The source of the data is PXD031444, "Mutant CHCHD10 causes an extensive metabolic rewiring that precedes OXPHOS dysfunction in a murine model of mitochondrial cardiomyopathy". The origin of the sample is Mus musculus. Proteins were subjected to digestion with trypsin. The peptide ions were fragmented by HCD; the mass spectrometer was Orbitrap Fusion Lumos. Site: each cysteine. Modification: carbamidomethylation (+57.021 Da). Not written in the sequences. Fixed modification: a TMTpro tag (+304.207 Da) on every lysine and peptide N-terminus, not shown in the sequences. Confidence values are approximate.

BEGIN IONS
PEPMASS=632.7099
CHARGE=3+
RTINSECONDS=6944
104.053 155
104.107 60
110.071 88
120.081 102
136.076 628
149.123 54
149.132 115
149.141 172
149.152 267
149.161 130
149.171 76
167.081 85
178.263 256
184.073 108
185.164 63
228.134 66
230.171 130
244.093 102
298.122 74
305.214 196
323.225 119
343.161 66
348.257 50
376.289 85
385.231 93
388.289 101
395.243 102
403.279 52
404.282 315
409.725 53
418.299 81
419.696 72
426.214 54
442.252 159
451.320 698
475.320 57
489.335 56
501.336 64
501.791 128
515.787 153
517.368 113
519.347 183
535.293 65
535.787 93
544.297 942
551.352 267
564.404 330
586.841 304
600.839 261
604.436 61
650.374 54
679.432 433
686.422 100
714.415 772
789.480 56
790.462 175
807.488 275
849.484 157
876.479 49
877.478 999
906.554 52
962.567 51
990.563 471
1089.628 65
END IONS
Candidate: VFYYLVQDLK (99%)
Modifications: only the fixed ones
Precursor mass error: +1.3 ppm
Intensity explained: 56%
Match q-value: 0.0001
Neutral mass: 1895.108 Da
Residues whose order the peaks leave open: none
Fragment annotation: 451.320 is y1 +K, 564.404 is y2 +L, 679.432 is y3 +D, 807.488 is y4 +Q, 906.554 is y5 +V, 404.282 is b1 +V, 551.352 is b2 +F, 714.415 is b3 +Y, 877.478 is b4 +Y, 990.563 is b5 +L, 1089.628 is b6 +V, 789.480 is y4-H2O, 790.462 is y4-NH3, 395.243 is y4-H2O++, 376.289 is a1, 686.422 is a3, 849.484 is a4, 962.567 is a5, 228.134 is internal-VQ, 244.093 is internal-QD, 343.161 is internal-VQD, 120.081 is imm(F), 136.076 is imm(Y), 305.214 is intact tag